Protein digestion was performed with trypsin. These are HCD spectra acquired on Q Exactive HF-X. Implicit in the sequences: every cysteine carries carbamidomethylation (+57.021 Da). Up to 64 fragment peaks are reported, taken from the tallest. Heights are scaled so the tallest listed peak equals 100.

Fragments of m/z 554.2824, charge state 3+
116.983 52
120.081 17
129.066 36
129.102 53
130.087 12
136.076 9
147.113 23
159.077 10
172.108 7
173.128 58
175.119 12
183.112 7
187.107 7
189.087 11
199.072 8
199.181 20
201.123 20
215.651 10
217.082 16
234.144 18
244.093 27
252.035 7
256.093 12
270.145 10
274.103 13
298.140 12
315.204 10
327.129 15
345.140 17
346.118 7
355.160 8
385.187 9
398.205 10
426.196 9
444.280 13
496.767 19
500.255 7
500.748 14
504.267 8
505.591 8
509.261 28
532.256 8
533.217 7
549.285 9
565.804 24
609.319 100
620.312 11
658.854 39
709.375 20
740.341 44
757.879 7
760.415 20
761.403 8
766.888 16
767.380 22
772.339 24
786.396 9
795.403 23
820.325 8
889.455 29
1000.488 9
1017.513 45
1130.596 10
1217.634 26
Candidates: {"AGDTVSIQECRPLSK": 0.99}
Molecular formula: C68H117N21O25S; Calculated mass: 1659.8250 Da; Bond coverage: 12 of 14; Order not fixed by the main ion series: C10-R11, P12-L13
Annotation:
129.066: b2
129.102: y1-H2O
130.087: y1-NH3
147.113: y1
173.128: TV-CO internal
183.112: TV-H2O internal
187.107: VS internal
189.087: DT-CO internal
199.072: DT-H2O internal
201.123: TV internal
217.082: DT internal
234.144: y2
244.093: b3
256.093: GDT-H2O internal
274.103: GDT internal
327.129: b4-H2O
345.140: b4
426.196: b5-H2O
444.280: y4
500.255: y8-H2O(2+)
500.748: y8-NH3(2+)
509.261: y8(2+)
565.804: y9(2+)
609.319: y10(2+)
658.854: y11(2+)
709.375: y12(2+)
760.415: y6
766.888: y13(2+)
786.396: y14-H2O(2+)
795.403: y14(2+)
889.455: y7
1000.488: y8-NH3
1017.513: y8
1130.596: y9
1217.634: y10